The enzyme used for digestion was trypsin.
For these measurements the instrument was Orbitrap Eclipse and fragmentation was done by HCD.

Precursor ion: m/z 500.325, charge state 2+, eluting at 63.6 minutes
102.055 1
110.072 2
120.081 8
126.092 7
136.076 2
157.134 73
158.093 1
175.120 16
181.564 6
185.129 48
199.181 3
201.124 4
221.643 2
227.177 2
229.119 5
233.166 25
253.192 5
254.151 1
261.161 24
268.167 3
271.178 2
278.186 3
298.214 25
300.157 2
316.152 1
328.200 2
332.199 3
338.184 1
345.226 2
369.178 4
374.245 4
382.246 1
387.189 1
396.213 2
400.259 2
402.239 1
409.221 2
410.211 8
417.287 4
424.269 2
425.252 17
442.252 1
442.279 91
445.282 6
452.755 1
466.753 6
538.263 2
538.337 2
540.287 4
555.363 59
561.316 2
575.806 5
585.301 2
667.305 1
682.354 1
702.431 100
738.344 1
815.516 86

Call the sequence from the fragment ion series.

Precursor record: m/z 500.325 | charge 2+ | neutral mass 998.635 Da.

y fragments, read from the C-terminus, starting with one water and one proton (19.018):
y1 175.120: +156.102 = R
y(n) 345.226: +170.106 = a gap, perhaps A + V, or G + L/I
y(n) 442.279: +97.053 = P
y(n) 555.363: +113.084 = L/I
y(n) 702.431: +147.068 = F
y(n) 815.516: +113.085 = L/I
Last y ion to whole peptide (MH+): 184.13 = a gap, perhaps A + L/I

The b-ion series, read from the N-terminus, with a start of 1.007 (one proton):
b2 185.129: +184.122 = a gap, perhaps A + L/I
b3 298.214: +113.085 = L/I
b4 445.282: +147.068 = F

So far the sequence reads [184.122]LFLP[170.106]R, with masses in place of the unread parts. L = Leu or Ile.

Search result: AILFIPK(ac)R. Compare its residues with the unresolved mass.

AI weighs 184.121, for the gap of 184.122.
K(ac) weighs 170.106, for the gap of 170.106.
Its calculated mass is 998.628 Da, and the precursor gives 998.635.

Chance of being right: 99%
Ions assigned: [(702.43, "y5+"), (442.28, "y3+"), (815.52, "y6+"), (157.13, "a2+"), (555.36, "y4+"), (185.13, "b2+"), (298.21, "b3+"), (233.17, "internal LF-CO"), (261.16, "internal LF"), (425.25, "y3-NH3+"), (175.12, "y1+"), (120.08, "imm(F)"), (126.09, "imm(K(ac)-NH3)"), (445.28, "b4+"), (417.29, "a4+"), (374.25, "internal ILF"), (278.19, "y4++"), (268.17, "internal PK(ac)"), (199.18, "internal IL-CO"), (424.27, "y3-H2O+"), (345.23, "y2+"), (538.34, "y4-NH3+"), (227.18, "internal IL"), (328.20, "y2-NH3+"), (158.09, "y1-NH3+")]
Probable co-eluting peptide: RGELEPHLFAIAEEAYR, charge 4, m/z 501.01; its peaks: y2+ 338.18, y3+ 409.22, y4+ 538.26, b5+ 585.30, y5+ 667.31, b6+ 682.35, y6+ 738.34